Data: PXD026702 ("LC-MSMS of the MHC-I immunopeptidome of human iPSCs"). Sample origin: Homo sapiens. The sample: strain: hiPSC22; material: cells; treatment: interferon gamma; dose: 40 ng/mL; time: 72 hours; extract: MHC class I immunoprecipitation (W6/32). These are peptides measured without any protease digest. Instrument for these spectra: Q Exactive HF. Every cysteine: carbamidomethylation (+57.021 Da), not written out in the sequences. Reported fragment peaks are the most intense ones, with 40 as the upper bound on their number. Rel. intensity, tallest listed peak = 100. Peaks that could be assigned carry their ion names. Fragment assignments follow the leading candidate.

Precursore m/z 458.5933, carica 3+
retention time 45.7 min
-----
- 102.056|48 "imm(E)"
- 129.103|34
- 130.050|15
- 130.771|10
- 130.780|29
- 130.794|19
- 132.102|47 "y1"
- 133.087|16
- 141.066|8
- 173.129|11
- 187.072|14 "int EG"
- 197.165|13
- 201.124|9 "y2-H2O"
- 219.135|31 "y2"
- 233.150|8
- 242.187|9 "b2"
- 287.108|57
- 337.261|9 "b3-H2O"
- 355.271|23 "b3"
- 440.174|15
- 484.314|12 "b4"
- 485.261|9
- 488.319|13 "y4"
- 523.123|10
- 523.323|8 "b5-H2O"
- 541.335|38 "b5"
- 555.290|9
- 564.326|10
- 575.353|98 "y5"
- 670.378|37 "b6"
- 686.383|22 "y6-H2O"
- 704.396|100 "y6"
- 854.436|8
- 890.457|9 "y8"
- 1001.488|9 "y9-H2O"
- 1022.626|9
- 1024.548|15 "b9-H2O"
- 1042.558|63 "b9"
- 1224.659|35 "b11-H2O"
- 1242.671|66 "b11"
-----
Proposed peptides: {"KLLEGEESRISL": "99%"}
Elemental formula: C59H104N16O21
Mass error: +1.4 ppm
Explained intensity: 71%
Backbone bonds with an ion: 10 of 11
Protein's organism: Homo sapiens